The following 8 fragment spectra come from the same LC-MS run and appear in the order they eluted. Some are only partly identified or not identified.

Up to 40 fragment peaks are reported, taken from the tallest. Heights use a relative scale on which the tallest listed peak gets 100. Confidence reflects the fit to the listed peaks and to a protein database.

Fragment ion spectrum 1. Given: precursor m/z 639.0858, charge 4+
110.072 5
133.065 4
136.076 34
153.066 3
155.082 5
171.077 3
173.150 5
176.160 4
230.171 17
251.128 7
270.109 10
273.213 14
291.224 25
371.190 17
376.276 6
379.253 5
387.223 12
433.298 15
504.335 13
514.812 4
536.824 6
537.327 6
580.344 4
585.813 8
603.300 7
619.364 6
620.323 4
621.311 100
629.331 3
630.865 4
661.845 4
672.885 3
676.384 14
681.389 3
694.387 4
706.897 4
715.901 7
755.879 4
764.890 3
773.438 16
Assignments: y1 +K[TMT6plex] = 376.276 | y2 +G = 433.298 | y3 +A = 504.335 | y4 +D = 619.364 | y5 +G = 676.384 | y6 +P = 773.438 | y6(2+) = 387.223 | b6(2+) = 585.813 | b7(2+) +S = 629.331 | b3-98(2+) = 379.253 | b6-98(2+) = 536.824 | b7-98(2+) = 580.344 | b7-18(2+) = 620.323 | b8-98(2+) = 630.865 | b9-98(2+) = 681.389 | b10-18(2+) = 764.890 | int PGD = 270.109 | imm(Y) = 136.076 | tag ion = 230.171 | b6-98(2+) M+1 = 537.327
Likeliest peptide: [TMT6plex]-K[TMT6plex]TS[Phospho]LSDSTTSAYPGDAGK[TMT6plex] (favoured); [TMT6plex]-K[TMT6plex]T[Phospho]SLSDSTTSAYPGDAGK[TMT6plex] (outside chance); [TMT6plex]-K[TMT6plex]TSLS[Phospho]DSTTSAYPGDAGK[TMT6plex] (outside chance)

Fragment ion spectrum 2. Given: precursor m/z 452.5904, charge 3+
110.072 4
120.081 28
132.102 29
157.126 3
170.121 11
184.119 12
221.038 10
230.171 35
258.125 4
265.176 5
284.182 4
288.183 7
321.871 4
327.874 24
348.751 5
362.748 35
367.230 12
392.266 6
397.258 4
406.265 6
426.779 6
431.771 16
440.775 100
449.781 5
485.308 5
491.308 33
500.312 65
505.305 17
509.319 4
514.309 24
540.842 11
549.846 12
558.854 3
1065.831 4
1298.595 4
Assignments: y1 +I = 132.102 | b1 +[TMT6plex]-H = 367.230 | b1(2+) = 184.119 | b2(2+) +K[TMT6plex] = 362.748 | b3(2+) +S = 406.265 | b3-18(2+) = 397.258 | b4-98(2+) = 440.775 | b5-98(2+) = 514.309 | imm(H) = 110.072 | imm(F) = 120.081 | tag ion = 230.171
Likeliest peptide: [TMT6plex]-HK[TMT6plex]SS[Phospho]FVI (favoured); [TMT6plex]-HK[TMT6plex]S[Phospho]SFVI (outside chance)

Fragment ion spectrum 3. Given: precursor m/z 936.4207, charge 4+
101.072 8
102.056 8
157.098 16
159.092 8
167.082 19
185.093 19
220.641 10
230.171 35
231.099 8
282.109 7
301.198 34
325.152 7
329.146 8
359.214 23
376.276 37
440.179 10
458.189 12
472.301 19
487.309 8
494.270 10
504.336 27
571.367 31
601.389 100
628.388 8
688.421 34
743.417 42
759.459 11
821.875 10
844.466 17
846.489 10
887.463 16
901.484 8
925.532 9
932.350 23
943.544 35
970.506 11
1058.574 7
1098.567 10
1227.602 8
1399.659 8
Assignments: y1 +K[TMT6plex] = 376.276 | y2 +Q = 504.336 | y3 +P = 601.389 | y3(2+) = 301.198 | y4 +S = 688.421 | y5 +A = 759.459 | y6 +S = 846.489 | y7 +P = 943.544 | y8 +D = 1058.574 | b1 +[TMT6plex]-E = 359.214 | b2 +L = 472.301 | b3 +V = 571.367 | b4 +G = 628.388 | b5 +D = 743.417 | b6 +T = 844.466 | b7 +G = 901.484 | y2-17 = 487.309 | y7-18 = 925.532 | b8-98 = 970.506 | b9-98 = 1098.567 | b10-98 = 1227.602 | b12-98 = 1399.659 | int VG = 157.098 | int PS-18 = 167.082 | int PS = 185.093 | int ET = 231.099 | int PSGS = 329.146 | int PSGSE = 458.189 | imm(Q) = 101.072 | imm(E) = 102.056 | tag ion = 230.171
Likeliest peptide: [TMT6plex]-ELVGDTGS[Phospho]QEGDNEQPSGSETEEDPSASPQK[TMT6plex] (probable)
Modified residues: a TMT 6/10/11-plex tag on the N-terminus, phosphorylation on S8 and a TMT 6/10/11-plex tag on K31 | Bond coverage: 15 of 30

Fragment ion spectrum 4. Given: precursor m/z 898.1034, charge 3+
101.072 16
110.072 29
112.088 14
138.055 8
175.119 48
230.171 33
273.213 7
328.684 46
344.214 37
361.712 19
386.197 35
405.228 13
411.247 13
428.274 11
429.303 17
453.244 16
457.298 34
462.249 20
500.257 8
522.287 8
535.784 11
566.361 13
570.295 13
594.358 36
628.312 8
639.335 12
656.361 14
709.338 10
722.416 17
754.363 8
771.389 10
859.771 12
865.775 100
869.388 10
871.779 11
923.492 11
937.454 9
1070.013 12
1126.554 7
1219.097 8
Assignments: y1 +R = 175.119 | y3 +PR = 428.274 | y5 +NN = 656.361 | y5(2+) = 328.684 | y6 +D = 771.389 | y6(2+) = 386.197 | y8(2+) +ID = 500.257 | y11(2+) +GAQ = 628.312 | b1 +[TMT6plex]-N = 344.214 | b2 +L = 457.298 | b3 +H = 594.358 | b4 +Q = 722.416 | b4(2+) = 361.712 | b5(2+) +S = 405.228 | b6 +N = 923.492 | b6(2+) = 462.249 | b7(2+) +F = 535.784 | y3-17 = 411.247 | y5-17 = 639.335 | y6-17 = 754.363 | y7-17 = 869.388 | b6-18(2+) = 453.244 | b8-98(2+) = 570.295 | a2 = 429.303 | a3 = 566.361 | imm(Q) = 101.072 | imm(H) = 110.072 | imm(R-17) = 112.088 | tag ion = 230.171
Likeliest peptide: [TMT6plex]-NLHQSNFS[Phospho]LSGAQIDDNNPRR (probable); [TMT6plex]-NLHQSNFSLS[Phospho]GAQIDDNNPRR (outside chance)
Modified residues: a TMT 6/10/11-plex tag on the N-terminus and phosphorylation on S8 | Bond coverage: 13 of 20

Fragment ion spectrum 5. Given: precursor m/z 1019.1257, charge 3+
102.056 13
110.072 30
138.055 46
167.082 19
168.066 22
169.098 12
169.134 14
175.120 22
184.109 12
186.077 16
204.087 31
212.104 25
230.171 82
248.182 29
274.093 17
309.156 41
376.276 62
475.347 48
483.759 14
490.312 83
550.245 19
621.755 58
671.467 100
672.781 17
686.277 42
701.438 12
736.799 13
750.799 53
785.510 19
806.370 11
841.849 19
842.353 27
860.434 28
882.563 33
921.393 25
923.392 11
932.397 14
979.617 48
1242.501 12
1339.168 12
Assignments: y1 +K[TMT6plex] = 376.276 | y2 +V = 475.347 | y4 +PV = 671.467 | y5 +N = 785.510 | y6 +P = 882.563 | y7 +P = 979.617 | y7(2+) = 490.312 | b5 = 806.370 | b6 +D = 921.393 | b9-98 = 1242.501 | b9-98(2+) = 621.755 | b10-98(2+) = 686.277 | b11-98(2+) = 750.799 | int PN-28 = 184.109 | int PN = 212.104 | int PPN = 309.156 | imm(E) = 102.056 | imm(H) = 110.072 | tag ion = 230.171
Likeliest peptide: [TMT6plex]-SNSQC[Carbamidomethyl]DS[Phospho]HDEEIS[Phospho]PTPPNPVVK[TMT6plex] (uncertain); [TMT6plex]-SNSQC[Carbamidomethyl]DS[Phospho]HDEEISPT[Phospho]PPNPVVK[TMT6plex] (uncertain)

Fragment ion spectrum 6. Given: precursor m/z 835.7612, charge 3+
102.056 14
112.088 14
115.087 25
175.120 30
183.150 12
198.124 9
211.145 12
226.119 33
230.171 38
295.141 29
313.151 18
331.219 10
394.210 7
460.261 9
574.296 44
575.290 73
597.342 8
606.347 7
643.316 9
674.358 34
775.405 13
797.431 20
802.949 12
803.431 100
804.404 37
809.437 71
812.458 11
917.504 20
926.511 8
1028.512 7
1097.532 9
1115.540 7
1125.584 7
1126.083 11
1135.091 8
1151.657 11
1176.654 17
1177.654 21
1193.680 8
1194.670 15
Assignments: y1 +R = 175.120 | y5 = 574.296 | b1 +[TMT6plex]-T = 331.219 | b2 +E = 460.261 | b3 +D = 575.290 | b4 +V = 674.358 | b7 +EPQ = 1028.512 | b8 +S = 1115.540 | y6-98 = 643.316 | y11-98 = 1193.680 | y11-98(2+) = 597.342 | y15-98(2+) = 802.949 | b8-18 = 1097.532 | b15-98(2+) = 917.504 | int PQS-18 = 295.141 | int PQS = 313.151 | imm(E) = 102.056 | imm(R-17) = 112.088 | tag ion = 230.171
Likeliest peptide: [TMT6plex]-TEDVEPQSVPLLARS[Phospho]PSTNR (secure)
Modified residues: a TMT 6/10/11-plex tag on the N-terminus and phosphorylation on S15 | Bond coverage: 8 of 19

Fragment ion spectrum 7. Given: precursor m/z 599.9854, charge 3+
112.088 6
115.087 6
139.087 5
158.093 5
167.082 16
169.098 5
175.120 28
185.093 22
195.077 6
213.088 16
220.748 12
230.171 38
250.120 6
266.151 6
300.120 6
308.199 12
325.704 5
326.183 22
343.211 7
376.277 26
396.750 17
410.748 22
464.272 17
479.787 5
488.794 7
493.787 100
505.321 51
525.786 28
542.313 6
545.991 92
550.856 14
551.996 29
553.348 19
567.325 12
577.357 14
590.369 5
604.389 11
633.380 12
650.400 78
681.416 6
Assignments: y1 +R = 175.120 | y3 +PA = 343.211 | y5 +PL = 553.348 | y6 +P = 650.400 | y6(2+) = 325.704 | b2 +[TMT6plex]-FS = 464.272 | b3 +L = 577.357 | b5(2+) +SR = 410.748 | y1-17 = 158.093 | y3-17 = 326.183 | y6-17 = 633.380 | b7-98(2+) = 525.786 | p-98(3+) = 567.325 | int PPL = 308.199 | imm(R-17) = 112.088 | tag ion = 230.171
Likeliest peptide: [TMT6plex]-FSLSRM[Oxidation]T[Phospho]PPLPAR (probable)
Modified residues: a TMT 6/10/11-plex tag on the N-terminus, oxidation on M6 and phosphorylation on T7 | Bond coverage: 7 of 12

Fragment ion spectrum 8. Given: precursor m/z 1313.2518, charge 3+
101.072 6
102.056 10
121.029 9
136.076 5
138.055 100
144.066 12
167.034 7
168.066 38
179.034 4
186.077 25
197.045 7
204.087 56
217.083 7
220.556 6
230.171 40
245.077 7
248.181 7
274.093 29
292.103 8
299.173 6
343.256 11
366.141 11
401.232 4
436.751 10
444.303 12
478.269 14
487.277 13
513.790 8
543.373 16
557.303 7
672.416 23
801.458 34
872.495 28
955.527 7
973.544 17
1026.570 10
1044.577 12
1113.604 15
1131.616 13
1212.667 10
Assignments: y7 = 801.458 | y7(2+) = 401.232 | y8 +A = 872.495 | y8(2+) = 436.751 | y9 +T = 973.544 | y9(2+) = 487.277 | y9-18 = 955.527 | b2-17 = 478.269 | imm(Q) = 101.072 | imm(E) = 102.056
Likeliest peptide: [TMT6plex]-QHRM[Oxidation]S[Phospho]QEQWQQQQEEEDERETAALLEEAR (uncertain); [TMT6plex]-QHRM[Oxidation]SQEQWQQQQEEEDERET[Phospho]AALLEEAR (outside chance)

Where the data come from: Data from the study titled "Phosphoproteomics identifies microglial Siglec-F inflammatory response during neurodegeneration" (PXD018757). Origin (species): Mus musculus. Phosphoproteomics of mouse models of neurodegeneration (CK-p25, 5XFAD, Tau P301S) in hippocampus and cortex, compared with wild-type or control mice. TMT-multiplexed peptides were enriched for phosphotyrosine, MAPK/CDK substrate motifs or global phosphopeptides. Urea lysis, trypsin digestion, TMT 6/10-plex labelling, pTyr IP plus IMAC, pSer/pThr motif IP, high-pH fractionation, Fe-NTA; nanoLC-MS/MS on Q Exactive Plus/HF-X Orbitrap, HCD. Digested with trypsin. The peptide ions were fragmented by HCD.